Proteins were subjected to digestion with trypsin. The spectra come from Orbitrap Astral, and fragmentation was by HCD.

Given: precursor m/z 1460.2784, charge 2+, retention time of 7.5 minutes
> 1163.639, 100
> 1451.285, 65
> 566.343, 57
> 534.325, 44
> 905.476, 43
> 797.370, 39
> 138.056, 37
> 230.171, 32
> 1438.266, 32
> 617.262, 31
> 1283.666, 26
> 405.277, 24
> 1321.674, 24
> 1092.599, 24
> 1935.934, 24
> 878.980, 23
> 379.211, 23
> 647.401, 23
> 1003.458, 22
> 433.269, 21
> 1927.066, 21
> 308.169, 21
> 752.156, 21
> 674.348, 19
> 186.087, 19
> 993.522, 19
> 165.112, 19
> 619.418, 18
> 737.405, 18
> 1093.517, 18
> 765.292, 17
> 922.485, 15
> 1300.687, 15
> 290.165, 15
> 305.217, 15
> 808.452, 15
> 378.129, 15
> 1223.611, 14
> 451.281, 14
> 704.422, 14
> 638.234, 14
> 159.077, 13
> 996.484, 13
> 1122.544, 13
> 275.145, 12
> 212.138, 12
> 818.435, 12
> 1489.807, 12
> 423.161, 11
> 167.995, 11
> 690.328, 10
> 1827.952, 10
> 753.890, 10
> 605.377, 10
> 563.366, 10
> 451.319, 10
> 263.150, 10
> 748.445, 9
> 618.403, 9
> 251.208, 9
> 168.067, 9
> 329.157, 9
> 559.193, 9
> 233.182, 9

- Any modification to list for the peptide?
  Modified: yes (a TMTpro tag on the N-terminus, carbamidomethylation on C7 and a TMTpro tag on K22).

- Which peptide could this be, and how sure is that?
  (tmtpro)-QTIGNSC(cam)GTIGLIHAVANNQDK(tmtpro) (0.99)

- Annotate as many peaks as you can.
  internal GT = 159.077, internal AN = 186.087, internal HAV = 308.169, a1 = 405.277, b1 = 433.269, y1 = 451.319, b2 = 534.325, y2 = 566.343, a3 = 619.418, b3 = 647.401, b4 = 704.422, y4 = 808.452, b14^2 = 878.980, y5-NH3 = 905.476, y5 = 922.485, y6 = 993.522, y7 = 1092.599, b8 = 1122.544, y8 = 1163.639, b9 = 1223.611, y9-NH3 = 1283.666, y9 = 1300.687, parent-H2O^2 = 1451.285, b15 = 1827.952, b16 = 1927.066

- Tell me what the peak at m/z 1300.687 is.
  mz=1300.687; ion=y9; description=the last 9 residues (HAVANNQDK), charge 1+

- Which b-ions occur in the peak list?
  b1, b2, b3, b4, b8, b9, b14, b15 and b16.